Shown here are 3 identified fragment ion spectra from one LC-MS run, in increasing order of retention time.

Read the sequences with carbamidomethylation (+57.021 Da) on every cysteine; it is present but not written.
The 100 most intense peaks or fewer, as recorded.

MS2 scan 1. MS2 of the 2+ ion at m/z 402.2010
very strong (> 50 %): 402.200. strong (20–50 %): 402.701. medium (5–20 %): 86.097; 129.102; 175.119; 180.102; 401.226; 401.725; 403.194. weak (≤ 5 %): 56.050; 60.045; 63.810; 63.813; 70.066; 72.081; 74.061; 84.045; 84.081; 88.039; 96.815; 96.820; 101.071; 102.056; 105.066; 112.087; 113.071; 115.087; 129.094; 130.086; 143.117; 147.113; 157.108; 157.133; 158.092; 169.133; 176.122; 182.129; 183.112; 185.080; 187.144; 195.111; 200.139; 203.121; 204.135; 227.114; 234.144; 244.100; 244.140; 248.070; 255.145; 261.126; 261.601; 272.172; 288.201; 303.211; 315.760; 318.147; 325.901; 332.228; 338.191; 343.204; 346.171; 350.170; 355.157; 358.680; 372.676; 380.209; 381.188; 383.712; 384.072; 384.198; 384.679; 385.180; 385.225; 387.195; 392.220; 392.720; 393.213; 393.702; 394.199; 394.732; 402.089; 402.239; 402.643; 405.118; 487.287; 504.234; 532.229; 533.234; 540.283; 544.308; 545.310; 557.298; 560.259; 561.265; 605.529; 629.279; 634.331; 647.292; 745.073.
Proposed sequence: SRGCAPR
Confidence: 98%
Molecular formula: C30H54N14O10S
Matched intensity: 63%
Backbone bonds with an ion: 5 of 6
Fragment annotation: 60.045 -> a1, 70.066 -> Imm-P, 112.087 -> Imm-R-NH3, 157.108 -> y1-H2O, 158.092 -> y1-NH3, 175.119 -> y1, 176.122 -> y1+i, 227.114 -> b2-NH3, 244.140 -> b2, 255.145 -> y2-NH3, 272.172 -> y2, 343.204 -> y3, 350.170 -> y6-NH3²⁺, 358.680 -> y6²⁺, 402.200 -> parent²⁺, 402.701 -> parent²⁺+i, 504.234 -> a5, 532.229 -> b5, 533.234 -> b5+i, 560.259 -> y5, 561.265 -> y5+i, 629.279 -> b6

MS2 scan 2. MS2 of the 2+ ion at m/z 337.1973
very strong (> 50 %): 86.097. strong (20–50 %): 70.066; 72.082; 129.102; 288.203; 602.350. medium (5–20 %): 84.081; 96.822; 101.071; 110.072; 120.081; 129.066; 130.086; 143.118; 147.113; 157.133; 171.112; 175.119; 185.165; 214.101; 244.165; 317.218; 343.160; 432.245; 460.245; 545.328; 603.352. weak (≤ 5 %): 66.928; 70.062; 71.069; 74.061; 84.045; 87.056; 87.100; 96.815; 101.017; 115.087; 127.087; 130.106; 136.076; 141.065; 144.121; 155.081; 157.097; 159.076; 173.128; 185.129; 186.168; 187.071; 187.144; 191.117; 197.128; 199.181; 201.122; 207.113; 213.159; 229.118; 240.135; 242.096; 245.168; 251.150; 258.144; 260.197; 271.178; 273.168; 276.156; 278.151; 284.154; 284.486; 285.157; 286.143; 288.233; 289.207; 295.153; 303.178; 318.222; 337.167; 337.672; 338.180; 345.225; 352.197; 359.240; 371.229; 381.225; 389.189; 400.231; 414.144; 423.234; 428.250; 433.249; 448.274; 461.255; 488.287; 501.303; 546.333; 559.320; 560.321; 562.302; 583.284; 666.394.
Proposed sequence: AGVEGIK
Confidence: 95%
Molecular formula: C29H52N8O10
Matched intensity: 56%
Backbone bonds with an ion: 5 of 6
Fragment annotation: 72.082 -> Imm-V, 84.045 -> Imm-E-H2O, 84.081 -> Imm-K-NH3, 86.097 -> Imm-L/I, 87.100 -> Imm-L/I+i, 101.071 -> a2, 129.066 -> b2, 129.102 -> y1-H2O, 130.086 -> y1-NH3, 130.106 -> y1-H2O+i, 143.118 -> internal GI-CO, 144.121 -> internal GI-CO+i, 147.113 -> y1, 157.097 -> internal GV, 159.076 -> internal EG-CO, 171.112 -> internal GI, 187.071 -> internal EG, 201.122 -> internal VE-CO, 229.118 -> internal VE, 260.197 -> y2, 273.168 -> y5²⁺, 317.218 -> y3, 318.222 -> y3+i, 343.160 -> internal GVEG, 428.250 -> y4-H2O, 545.328 -> y5, 546.333 -> y5+i, 602.350 -> y6, 603.352 -> y6+i

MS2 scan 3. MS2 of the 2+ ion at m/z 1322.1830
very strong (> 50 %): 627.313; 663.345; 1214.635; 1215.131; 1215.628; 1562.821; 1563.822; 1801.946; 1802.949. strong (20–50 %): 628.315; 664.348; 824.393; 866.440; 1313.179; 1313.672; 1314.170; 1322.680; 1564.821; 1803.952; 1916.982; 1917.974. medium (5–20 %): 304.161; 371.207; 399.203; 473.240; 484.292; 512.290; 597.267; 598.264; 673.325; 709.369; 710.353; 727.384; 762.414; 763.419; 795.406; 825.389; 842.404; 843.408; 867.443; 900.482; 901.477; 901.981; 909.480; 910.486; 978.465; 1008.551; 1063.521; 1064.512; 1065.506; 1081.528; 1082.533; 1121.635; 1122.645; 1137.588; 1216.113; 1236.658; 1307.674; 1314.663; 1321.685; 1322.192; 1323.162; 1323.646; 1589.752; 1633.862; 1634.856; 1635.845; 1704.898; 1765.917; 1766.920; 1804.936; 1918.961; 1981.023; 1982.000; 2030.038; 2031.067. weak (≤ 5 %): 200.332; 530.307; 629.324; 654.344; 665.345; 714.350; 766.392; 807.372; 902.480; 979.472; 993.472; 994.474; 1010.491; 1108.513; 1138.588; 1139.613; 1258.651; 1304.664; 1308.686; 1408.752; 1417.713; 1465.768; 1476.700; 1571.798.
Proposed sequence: QSPGPFLDPAAPGTADLVFVPYVER
Confidence: 90%
Molecular formula: C123H183N29O36
Matched intensity: 82%
Backbone bonds with an ion: 17 of 24
Fragment annotation: 304.161 -> y2, 399.203 -> internal PGPF, 473.240 -> internal PFLD, 512.290 -> internal PGPFL, 597.267 -> b6-NH3, 627.313 -> internal PGPFLD, 628.315 -> internal PGPFLD+i, 629.324 -> internal PGPFLD+2i, 663.345 -> y5, 664.348 -> y5+i, 665.345 -> y5+2i, 709.369 -> b7-H2O, 710.353 -> b7-NH3, 727.384 -> b7, 762.414 -> y6, 763.419 -> y6+i, 824.393 -> b8-H2O, 825.389 -> b8-H2O+i, 842.404 -> b8, 843.408 -> b8+i, 901.477 -> y17²⁺, 901.981 -> y17²⁺+i, 902.480 -> y17²⁺+2i, 909.480 -> y7, 910.486 -> y7+i, 993.472 -> b10-NH3, 994.474 -> b10-NH3+i, 1008.551 -> y8, 1010.491 -> b10, 1063.521 -> b11-H2O, 1064.512 -> b11-NH3, 1065.506 -> b11-NH3+i, 1081.528 -> b11, 1082.533 -> b11+i, 1121.635 -> y9, 1122.645 -> y9+i, 1137.588 -> y21²⁺, 1214.635 -> y23²⁺, 1215.131 -> y23²⁺+i, 1215.628 -> y23²⁺+2i, 1236.658 -> y10, 1313.179 -> parent-H2O²⁺, 1313.672 -> parent-H2O²⁺+i, 1314.170 -> parent-H2O²⁺+2i, 1314.663 -> parent-H2O²⁺+3i, 1408.752 -> y12, 1465.768 -> y13, 1562.821 -> y14, 1563.822 -> y14+i, 1564.821 -> y14+2i, 1633.862 -> y15, 1634.856 -> y15+i, 1704.898 -> y16, 1801.946 -> y17, 1802.949 -> y17+i, 1803.952 -> y17+2i, 1916.982 -> y18, 1917.974 -> y18+i, 1918.961 -> y18+2i, 1981.023 -> b20, 2030.038 -> y19

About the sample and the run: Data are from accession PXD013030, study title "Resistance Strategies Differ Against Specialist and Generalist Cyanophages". Sample conditions: organism: Synechococcus; treatment: cyanophage infection. Digested with trypsin. Instrument: Q Exactive (fragmentation by HCD).